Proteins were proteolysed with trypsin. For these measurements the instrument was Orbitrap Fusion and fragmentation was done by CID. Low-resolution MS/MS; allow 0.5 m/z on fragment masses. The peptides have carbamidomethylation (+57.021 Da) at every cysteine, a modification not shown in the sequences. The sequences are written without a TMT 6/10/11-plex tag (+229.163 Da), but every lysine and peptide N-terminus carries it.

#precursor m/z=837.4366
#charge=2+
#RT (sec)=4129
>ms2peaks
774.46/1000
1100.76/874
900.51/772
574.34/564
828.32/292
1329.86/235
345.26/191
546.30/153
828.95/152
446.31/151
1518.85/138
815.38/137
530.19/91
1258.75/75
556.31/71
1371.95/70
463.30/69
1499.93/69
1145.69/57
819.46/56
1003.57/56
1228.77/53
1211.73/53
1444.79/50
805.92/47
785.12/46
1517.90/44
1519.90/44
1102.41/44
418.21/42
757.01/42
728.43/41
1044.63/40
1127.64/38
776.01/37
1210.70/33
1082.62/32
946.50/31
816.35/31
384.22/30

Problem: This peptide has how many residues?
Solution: It has 14 residues.

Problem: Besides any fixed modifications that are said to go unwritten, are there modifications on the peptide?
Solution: No modification to report.

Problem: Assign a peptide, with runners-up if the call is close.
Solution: DTQPGGDGSTLLQR (99%)

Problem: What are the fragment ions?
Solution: y7 at 774.46; y9 +GD at 946.50; y10 +G at 1003.57; y11 +P at 1100.76; y12 +Q at 1228.77; y13 +T at 1329.86; b1 +D at 345.26; b2 +T at 446.31; b3 +Q at 574.34; b5 +PG at 728.43; b7 +GD at 900.51; b9 +GS at 1044.63; b10 +T at 1145.69; b11 +L at 1258.75; b12 +L at 1371.95; b13 +Q at 1499.93; y11-H2O at 1082.62; y12-H2O at 1210.70; y12-NH3 at 1211.73; b3-H2O at 556.31; b10-H2O at 1127.64; a2 at 418.21; a3 at 546.30; precursor-H2O++ at 828.32

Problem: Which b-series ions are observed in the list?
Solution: b1, b2, b3, b5, b7, b9, b10, b11, b12 and b13.

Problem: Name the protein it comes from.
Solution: Zinc-binding protein (PAPYR_12301, A0ABQ8U238), residues 216 to 229.

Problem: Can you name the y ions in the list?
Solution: y7, y9, y10, y11, y12 and y13.

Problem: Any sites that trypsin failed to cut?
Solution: No site was missed.